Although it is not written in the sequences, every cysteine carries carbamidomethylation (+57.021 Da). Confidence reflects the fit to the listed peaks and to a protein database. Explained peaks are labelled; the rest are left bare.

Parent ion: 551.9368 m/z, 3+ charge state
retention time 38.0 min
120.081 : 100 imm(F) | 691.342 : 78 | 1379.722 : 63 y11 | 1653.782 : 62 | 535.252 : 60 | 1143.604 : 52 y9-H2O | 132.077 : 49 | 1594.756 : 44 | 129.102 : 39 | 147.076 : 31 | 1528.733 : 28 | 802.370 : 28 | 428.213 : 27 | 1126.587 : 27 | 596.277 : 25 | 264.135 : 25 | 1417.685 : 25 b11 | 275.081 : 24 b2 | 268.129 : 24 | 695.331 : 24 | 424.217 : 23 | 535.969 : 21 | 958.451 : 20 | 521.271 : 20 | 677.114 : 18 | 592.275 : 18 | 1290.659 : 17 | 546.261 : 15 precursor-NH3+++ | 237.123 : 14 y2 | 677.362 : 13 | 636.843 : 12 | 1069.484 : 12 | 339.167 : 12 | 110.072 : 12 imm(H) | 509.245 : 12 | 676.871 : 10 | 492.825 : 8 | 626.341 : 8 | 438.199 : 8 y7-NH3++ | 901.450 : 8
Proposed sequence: NCFAIRHFENKFA (about even, 60%)
Neutral mass: 1652.789 Da

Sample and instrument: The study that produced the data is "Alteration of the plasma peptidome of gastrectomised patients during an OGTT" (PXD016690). Species: Homo sapiens. Sample conditions: material: blood plasma; extract: acetonitrile precipitation and HLB solid-phase extraction (peptides). The samples were not digested with a protease. Mass spectrometer used: Q Exactive.